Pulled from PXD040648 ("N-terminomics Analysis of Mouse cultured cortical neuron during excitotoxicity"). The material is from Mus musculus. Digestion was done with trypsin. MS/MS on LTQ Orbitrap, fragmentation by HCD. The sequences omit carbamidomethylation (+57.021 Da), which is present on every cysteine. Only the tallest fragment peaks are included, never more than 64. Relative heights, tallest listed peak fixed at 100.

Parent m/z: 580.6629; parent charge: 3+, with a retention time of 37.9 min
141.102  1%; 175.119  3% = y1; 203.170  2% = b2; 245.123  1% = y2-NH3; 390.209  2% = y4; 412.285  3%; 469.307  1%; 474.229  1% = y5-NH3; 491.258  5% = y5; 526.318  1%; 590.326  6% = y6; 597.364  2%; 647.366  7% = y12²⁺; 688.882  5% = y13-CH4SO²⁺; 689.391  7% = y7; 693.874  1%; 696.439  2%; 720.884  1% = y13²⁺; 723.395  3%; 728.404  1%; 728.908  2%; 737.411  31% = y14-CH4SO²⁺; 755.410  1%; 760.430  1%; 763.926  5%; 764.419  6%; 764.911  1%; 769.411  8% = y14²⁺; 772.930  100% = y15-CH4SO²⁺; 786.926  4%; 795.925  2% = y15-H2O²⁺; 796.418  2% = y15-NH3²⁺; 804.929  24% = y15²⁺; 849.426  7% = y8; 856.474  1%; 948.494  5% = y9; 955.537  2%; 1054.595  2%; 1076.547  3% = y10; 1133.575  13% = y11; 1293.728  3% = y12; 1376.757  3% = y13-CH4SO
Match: (+32.06)-VAPM(+15.99)K(+32.06)GQVCVVTGASR (confidence 90%)
Formula: C73H122[2H]8N22O22S2
Calculated mass: 1738.9674 Da
Precursor mass error: -0.3 ppm
Matched intensity: 85%
Cleavages seen: 13 of 15
Residues the ladder does not order: G13-S15